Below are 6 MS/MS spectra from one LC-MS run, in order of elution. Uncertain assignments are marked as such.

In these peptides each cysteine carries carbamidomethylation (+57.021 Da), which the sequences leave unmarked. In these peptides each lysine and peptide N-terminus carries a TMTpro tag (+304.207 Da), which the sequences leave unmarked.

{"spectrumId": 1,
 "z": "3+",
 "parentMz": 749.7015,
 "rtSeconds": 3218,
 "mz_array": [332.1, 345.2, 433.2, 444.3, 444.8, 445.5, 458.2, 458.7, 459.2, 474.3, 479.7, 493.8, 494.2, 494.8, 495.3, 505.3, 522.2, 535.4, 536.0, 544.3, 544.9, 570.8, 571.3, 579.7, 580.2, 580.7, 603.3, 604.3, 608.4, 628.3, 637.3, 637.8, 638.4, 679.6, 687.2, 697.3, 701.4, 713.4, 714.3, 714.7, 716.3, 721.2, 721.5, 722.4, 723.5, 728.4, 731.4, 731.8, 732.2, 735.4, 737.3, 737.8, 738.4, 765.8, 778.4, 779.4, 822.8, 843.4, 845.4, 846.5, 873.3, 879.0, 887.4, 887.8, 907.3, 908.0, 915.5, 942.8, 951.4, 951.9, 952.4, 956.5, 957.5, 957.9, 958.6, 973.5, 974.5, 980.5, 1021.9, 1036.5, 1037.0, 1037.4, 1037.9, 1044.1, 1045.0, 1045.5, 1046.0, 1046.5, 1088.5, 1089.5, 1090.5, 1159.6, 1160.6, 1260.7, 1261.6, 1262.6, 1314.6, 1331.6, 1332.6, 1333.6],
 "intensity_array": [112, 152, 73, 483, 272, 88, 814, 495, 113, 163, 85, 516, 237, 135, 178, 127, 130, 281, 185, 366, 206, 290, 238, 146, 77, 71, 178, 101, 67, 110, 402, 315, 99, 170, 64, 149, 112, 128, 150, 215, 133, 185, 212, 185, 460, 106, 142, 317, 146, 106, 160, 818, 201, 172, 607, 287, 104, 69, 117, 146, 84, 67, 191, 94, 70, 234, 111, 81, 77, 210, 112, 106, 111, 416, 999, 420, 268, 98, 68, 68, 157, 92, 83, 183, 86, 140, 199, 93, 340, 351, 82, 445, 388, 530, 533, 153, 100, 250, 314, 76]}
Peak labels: {"y3": 345.2, "y4": 474.3, "y5": 603.3, "y6": 716.3, "y7": 845.4, "y8": 973.5, "y9": 1088.5, "y10": 1159.6, "y11": 1260.7, "y12": 1331.6, "b2": 505.3, "b5": 778.4, "b6": 915.5, "b6 2+": 458.2, "b7 2+": 493.8, "b8 2+": 544.3, "b9 2+": 579.7, "b10 2+": 637.3, "b11 2+": 701.4, "b12 2+": 765.8, "b15 2+": 951.9, "b17 2+": 1036.5, "y8-NH3": 956.5, "b5 iso1": 779.4, "y8 iso1": 974.5, "y10 iso1": 1160.6}
Candidate: AESEGHATADQELEEGLR at M+1, probability 99%

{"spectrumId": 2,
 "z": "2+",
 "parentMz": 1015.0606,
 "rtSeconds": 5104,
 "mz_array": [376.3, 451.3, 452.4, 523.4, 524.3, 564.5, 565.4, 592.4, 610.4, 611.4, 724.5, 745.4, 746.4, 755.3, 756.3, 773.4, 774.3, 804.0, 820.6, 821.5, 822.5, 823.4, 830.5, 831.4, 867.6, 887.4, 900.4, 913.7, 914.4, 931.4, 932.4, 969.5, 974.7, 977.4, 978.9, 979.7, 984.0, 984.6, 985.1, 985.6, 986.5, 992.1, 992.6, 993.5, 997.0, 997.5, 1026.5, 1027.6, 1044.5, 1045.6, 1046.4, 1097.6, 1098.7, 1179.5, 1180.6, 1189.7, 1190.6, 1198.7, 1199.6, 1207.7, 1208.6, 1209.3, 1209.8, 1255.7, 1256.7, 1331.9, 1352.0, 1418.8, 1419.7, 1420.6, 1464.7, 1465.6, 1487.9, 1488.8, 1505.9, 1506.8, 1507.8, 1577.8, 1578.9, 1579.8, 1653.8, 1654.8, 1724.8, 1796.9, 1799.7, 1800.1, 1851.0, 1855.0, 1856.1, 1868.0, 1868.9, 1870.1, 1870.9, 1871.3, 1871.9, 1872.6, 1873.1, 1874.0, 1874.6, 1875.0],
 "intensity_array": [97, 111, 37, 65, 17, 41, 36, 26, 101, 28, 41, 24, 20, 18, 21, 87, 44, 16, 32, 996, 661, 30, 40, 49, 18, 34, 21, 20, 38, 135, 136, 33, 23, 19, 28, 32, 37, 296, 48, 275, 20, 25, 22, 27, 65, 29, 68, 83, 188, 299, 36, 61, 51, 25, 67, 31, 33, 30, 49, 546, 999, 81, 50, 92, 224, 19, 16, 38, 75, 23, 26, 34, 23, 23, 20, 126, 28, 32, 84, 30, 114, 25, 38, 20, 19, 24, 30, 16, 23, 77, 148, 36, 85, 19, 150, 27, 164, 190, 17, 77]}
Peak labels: {"y1": 451.3, "y2": 564.5, "y3": 724.5, "y4": 821.5, "y5": 984.6, "y7": 1198.7, "y8": 1255.7, "y9": 1418.8, "y10": 1505.9, "b1": 376.3, "b2": 523.4, "b3": 610.4, "b4": 773.4, "b5": 830.5, "b6": 931.4, "b7": 1044.5, "b8": 1207.7, "b10": 1464.7, "b11": 1577.8, "y7-H2O": 1180.6, "b3-H2O": 592.4, "b8-H2O": 1189.7, "a4": 745.4, "y1 iso1": 452.4, "b2 iso1": 524.3, "b3 iso1": 611.4, "b4 iso1": 774.3, "y4 iso1": 822.5}
Candidate: AFSYGTLYPCLK at M+1, probability 99%

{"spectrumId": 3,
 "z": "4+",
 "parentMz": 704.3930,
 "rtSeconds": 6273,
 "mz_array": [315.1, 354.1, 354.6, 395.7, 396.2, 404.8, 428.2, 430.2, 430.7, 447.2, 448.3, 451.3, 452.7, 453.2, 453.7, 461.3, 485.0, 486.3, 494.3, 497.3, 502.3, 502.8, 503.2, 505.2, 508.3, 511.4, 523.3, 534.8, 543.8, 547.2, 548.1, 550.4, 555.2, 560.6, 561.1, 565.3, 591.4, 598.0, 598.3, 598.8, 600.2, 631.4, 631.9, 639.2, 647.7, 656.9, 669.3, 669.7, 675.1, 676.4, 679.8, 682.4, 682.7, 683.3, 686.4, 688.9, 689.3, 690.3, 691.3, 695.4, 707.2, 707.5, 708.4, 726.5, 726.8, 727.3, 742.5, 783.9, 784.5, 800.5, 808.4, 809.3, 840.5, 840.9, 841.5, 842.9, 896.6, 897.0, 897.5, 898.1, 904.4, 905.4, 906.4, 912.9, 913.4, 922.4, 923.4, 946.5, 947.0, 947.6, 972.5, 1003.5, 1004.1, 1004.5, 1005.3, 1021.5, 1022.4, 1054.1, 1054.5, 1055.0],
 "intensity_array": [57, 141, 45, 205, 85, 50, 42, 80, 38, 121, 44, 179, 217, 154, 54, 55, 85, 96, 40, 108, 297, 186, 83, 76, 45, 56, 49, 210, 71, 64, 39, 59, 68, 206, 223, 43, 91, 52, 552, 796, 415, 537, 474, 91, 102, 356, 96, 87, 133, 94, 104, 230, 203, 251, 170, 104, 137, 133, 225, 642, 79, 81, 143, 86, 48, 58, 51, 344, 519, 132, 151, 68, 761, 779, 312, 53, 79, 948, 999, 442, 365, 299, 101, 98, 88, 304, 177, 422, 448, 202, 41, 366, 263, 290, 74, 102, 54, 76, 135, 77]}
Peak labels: {"y5": 447.2, "y7": 707.5, "y8": 808.4, "y9": 922.4, "y10": 1021.5, "b6": 972.5, "b11 2+": 726.5, "b12 2+": 783.9, "b13 2+": 840.9, "b14 2+": 897.5, "b15 2+": 947.0, "b16 2+": 1003.5, "b17 2+": 1054.1, "y7-H2O": 689.3, "y5-NH3 or b5 2+": 430.2, "y5 iso1": 448.3, "y8 iso1": 809.3, "y9 iso1": 923.4, "y10 iso1": 1022.4}
Candidate: TIVQLIHDGAVDLIVNTPYGTGGR at M+1, probability 98%

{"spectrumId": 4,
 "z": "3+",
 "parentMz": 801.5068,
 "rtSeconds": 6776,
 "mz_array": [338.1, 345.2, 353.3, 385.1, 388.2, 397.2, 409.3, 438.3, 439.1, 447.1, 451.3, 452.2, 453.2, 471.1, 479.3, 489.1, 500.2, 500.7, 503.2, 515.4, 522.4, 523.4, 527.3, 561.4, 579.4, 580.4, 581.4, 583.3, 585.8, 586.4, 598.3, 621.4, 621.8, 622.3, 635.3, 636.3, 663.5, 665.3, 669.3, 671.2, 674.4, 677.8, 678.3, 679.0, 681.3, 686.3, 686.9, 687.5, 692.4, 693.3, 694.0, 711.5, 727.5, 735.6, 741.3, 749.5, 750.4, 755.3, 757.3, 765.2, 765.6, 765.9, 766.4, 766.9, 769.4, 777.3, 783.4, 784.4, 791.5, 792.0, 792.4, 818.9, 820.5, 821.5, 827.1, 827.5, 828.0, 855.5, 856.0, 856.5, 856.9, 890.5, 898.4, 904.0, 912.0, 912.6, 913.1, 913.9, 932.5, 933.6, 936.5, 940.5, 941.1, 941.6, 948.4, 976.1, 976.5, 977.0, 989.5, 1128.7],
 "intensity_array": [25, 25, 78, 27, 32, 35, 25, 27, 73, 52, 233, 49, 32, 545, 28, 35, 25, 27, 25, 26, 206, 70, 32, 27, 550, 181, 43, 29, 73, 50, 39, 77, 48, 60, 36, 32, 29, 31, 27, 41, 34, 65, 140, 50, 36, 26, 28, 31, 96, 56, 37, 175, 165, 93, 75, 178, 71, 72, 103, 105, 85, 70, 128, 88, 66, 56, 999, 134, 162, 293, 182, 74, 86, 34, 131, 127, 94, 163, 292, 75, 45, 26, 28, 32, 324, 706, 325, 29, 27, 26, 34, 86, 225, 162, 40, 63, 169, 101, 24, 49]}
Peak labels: {"y1": 451.3, "y2": 522.4, "y3": 579.4, "y4": 692.4, "y5": 749.5, "y6": 820.5, "b4": 687.5, "b11 2+": 678.3, "b13 2+": 792.0, "b14 2+": 827.1, "b15 2+": 855.5, "b16 2+": 912.6, "b18 2+": 976.5, "b17 2+ or b7-H2O": 940.5, "y1 iso1": 452.2, "y2 iso1": 523.4, "y3 iso1": 580.4, "y4 iso1": 693.3, "y5 iso1": 750.4, "y6 iso1": 821.5}
Candidate: TAPLAVTIVALNLAGIGAK at M+1, probability 70%; or TAPLAVTIVALN(deam)LAGIGAK, probability 20%
The extra dalton could be deamidation or an isotope peak.

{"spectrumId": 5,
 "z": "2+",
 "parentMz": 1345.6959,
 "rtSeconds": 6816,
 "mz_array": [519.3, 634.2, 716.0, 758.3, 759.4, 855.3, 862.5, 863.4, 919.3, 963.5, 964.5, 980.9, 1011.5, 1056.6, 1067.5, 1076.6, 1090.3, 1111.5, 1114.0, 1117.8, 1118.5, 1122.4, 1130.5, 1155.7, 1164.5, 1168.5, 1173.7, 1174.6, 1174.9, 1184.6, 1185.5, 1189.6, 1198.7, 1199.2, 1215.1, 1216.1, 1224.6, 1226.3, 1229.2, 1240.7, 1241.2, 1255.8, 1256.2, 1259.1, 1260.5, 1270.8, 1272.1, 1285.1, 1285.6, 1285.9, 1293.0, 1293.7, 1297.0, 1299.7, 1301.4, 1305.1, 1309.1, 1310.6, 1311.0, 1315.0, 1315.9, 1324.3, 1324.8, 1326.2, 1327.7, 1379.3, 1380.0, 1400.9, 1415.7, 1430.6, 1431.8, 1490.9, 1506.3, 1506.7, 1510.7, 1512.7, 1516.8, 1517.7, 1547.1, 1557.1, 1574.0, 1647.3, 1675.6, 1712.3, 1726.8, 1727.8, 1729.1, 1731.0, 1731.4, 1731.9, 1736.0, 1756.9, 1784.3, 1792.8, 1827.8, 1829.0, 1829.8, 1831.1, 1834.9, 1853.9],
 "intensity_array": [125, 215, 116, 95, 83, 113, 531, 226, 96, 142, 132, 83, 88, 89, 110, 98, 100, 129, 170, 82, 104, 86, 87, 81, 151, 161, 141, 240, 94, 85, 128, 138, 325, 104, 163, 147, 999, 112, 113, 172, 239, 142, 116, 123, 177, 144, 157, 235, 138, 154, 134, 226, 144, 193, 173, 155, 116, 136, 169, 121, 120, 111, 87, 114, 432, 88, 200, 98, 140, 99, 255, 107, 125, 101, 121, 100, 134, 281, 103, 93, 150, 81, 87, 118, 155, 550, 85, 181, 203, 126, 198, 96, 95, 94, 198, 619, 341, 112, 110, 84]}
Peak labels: {"y13": 1516.8, "y15": 1726.8, "y16": 1827.8, "b2": 519.3, "b3": 634.2, "b5": 862.5, "b6": 963.5, "b8": 1173.7, "b10": 1430.6, "b8-H2O": 1155.7, "b5 iso1": 863.4}
Candidate: VDDLDTPIWAAATEAWQDVLR at M+1, probability 30%; or VDDLDTPIWAAATEAWQDVIR at M+1, probability 20%; or VDDLDTPIWAAATEAWQ(deam)DVIR, probability 15%

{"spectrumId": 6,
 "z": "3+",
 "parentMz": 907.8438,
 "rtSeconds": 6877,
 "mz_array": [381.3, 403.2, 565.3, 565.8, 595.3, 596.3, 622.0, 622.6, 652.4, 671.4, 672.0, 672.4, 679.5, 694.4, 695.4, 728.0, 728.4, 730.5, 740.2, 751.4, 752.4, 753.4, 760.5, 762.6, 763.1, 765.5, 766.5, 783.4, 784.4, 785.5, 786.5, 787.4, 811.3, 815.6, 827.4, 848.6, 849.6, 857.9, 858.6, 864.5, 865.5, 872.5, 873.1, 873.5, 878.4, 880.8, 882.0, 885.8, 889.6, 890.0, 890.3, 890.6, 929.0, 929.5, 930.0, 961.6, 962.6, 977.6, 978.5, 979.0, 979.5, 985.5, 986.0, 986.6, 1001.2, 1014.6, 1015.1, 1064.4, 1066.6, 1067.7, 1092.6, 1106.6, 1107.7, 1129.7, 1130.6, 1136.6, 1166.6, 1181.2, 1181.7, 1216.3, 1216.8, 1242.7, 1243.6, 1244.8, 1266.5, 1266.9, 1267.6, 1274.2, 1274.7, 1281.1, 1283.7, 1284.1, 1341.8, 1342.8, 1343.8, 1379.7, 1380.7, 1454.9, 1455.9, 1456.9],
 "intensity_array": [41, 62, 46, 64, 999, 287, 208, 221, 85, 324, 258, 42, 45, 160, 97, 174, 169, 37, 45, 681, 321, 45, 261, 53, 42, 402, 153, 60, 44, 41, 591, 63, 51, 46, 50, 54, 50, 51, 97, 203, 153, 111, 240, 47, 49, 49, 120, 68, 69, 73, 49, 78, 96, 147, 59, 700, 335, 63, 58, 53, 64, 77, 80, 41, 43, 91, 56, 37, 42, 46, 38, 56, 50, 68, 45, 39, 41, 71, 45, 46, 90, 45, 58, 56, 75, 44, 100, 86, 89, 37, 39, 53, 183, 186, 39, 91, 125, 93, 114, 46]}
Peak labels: {"y5": 595.3, "y6": 694.4, "y7": 751.4, "y8": 864.5, "y9": 977.6, "y10": 1106.6, "y12": 1379.7, "b3": 652.4, "b4": 765.5, "b6": 961.6, "b8": 1129.7, "b9": 1242.7, "b9 2+": 622.0, "b10": 1341.8, "b10 2+": 671.4, "b11": 1454.9, "b11 2+": 728.0, "b13 2+": 872.5, "b14 2+": 929.0, "b15 2+": 986.0, "b16 2+": 1014.6, "b20 2+": 1216.3, "b21 2+": 1274.2, "y5 iso1": 596.3, "y7 iso1": 752.4, "b4 iso1": 766.5, "b6 iso1": 962.6, "b8 iso1": 1130.6, "b10 iso1": 1342.8}
Candidate: EFALPVPALVICELLGVPHADR at M+1, probability 99%

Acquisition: Organism of origin: Streptomyces formicae. Sample conditions: material: whole-cell biomass; medium: SFM agar; time: 5 days growth. Enzyme used for proteolysis: trypsin. The peptide ions were fragmented by CID; the mass spectrometer was Orbitrap Eclipse. Expect fragment mass errors of up to 0.5 m/z.